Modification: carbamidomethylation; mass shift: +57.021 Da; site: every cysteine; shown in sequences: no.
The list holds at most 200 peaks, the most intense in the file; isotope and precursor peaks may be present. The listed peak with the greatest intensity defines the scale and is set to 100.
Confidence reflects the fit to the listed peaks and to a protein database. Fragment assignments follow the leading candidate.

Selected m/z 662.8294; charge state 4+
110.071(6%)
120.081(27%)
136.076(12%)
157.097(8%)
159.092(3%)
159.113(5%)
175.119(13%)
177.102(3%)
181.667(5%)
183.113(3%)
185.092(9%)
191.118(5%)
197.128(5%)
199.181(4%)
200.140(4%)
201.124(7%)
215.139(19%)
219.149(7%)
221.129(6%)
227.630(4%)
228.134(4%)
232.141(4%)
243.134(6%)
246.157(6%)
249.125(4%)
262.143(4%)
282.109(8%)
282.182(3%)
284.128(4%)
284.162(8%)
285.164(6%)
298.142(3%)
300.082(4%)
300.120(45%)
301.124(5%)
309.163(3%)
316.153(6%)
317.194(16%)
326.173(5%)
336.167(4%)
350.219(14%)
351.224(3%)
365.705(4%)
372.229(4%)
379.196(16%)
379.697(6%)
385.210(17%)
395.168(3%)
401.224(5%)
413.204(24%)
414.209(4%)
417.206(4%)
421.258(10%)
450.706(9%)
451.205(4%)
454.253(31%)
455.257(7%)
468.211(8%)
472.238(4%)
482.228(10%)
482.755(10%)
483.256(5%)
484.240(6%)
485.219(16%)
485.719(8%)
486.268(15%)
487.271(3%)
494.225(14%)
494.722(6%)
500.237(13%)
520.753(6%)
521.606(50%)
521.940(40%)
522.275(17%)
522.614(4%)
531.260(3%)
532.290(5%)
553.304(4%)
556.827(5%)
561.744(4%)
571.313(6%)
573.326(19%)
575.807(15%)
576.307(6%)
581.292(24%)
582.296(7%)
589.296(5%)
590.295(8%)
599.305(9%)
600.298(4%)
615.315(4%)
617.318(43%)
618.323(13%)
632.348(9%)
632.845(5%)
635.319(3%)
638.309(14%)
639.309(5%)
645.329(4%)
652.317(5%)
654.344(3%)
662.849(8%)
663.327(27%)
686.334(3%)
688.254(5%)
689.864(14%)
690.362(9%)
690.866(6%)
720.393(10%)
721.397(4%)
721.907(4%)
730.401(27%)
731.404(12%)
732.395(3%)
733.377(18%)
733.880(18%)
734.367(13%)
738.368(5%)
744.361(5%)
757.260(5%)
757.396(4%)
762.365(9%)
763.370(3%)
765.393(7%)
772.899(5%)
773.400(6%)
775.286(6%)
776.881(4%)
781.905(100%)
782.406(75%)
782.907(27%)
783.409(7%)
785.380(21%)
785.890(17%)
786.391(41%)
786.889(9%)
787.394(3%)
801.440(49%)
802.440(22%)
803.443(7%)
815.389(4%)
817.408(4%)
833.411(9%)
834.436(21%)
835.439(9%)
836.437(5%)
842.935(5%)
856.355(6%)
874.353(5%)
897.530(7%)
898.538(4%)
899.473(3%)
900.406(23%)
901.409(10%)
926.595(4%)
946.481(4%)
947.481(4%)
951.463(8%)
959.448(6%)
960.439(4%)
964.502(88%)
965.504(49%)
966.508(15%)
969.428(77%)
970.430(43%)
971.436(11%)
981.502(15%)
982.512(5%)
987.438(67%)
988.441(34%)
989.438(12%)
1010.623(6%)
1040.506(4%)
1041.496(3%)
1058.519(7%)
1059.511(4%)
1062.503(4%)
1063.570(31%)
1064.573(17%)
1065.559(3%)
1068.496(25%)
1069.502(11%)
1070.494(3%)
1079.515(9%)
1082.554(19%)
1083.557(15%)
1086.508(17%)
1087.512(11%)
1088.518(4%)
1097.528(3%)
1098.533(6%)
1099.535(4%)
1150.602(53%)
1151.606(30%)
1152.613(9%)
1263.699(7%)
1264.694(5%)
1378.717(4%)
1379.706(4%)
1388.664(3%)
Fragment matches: y14++ 781.905, y8+ 964.502, b9-H2O+ 969.428, y14++ iso1 782.406, b9+ 987.438, y10+ 1150.602, y14+++ 521.606, y8+ iso1 965.504, y7+ 801.440, internal PSD 300.120, y5+ 617.318, b9-H2O+ iso1 970.430, y14+++ iso1 521.940, b9+ iso1 988.441, y4+ 454.253, y9+ 1063.570, y10+ iso1 1151.606, Imm-F 120.081, y6+ 730.401, y14++ iso2 782.907, b10-H2O+ 1068.496, internal PSDL 413.204, b5+ 581.292, b8+ 900.406, y7+ iso1 802.440, b7+ 785.380, y13++ 733.377, y13++ iso1 733.880, b10+ 1086.508, y9+ iso1 1064.573, y14+++ iso2 522.275, b9-H2O++ 485.219, y3+ 317.194, y8+ iso2 966.508, y10++ 575.807, b6+ 638.309, b9++ 494.225, y12++ 689.864, b3+ 350.219, internal PSDLS 500.237, y5+ iso1 618.323, y1+ 175.119, Imm-Y 136.076, b9+ iso2 989.438, y6+ iso1 731.404, b9-H2O+ iso2 971.436, b10-H2O+ iso1 1069.502, b10+ iso1 1087.512, y8++ 482.755, b4+ 421.258, b8+ iso1 901.409, b8++ 450.706, y11++ 632.348, y12++ iso1 690.362, internal PS 185.092, internal PSDLSV 599.305, y10+ iso2 1152.613, internal SVP 284.162, internal PS-CO 157.097, b9-H2O++ iso1 485.719, internal PSD-H2O 282.109, y4+ iso1 455.257, y11+ 1263.699, b5+ iso1 582.296, y14++ iso3 783.409, y7+ iso2 803.443, internal LS 201.124, a10+ 1058.519, y14-H2O++ iso1 773.400, Imm-H 110.071, b9++ iso1 494.722, y10++ iso1 576.307, a9+ 959.448, y12++ iso2 690.866, y2+ 246.157, internal SDL 316.153, y8++ iso1 483.256, y9++ 532.290, y11++ iso1 632.845, y7++ 401.224, y11+ iso1 1264.694, internal PSD iso1 301.124, b6+ iso1 639.309, internal VP 197.128, y14-H2O++ 772.899, b8++ iso1 451.205, internal PSDL iso1 414.209, y12+ 1378.717, b10+ iso2 1088.518, y4++ 227.630, y14+++ iso3 522.614, y6++ 365.705, internal LS-H2O 183.113, b3+ iso1 351.224, y5++ 309.163, internal SDL-H2O 298.142
Potential peptides:
  IVHACGFDSVPSDLSVYALYHAAR	very high
Modified residues: only the fixed ones
Monoisotopic mass: 2647.2853 Da
Mass error: +1.2 ppm
Bond coverage: 21 of 23
From protein: Putative trans-acting enoyl reductase Rv2449c (Rv2449c, O53176)
Species: Mycobacterium tuberculosis
Precursor neutral mass: 2647.288 Da
Order not shown by the fragments: I1-H3

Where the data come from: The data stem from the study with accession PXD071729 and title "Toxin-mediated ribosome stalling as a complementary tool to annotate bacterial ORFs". Origin (species): Mycobacterium tuberculosis H37Rv. Proteolysis was carried out with trypsin. Data were collected on Orbitrap Eclipse.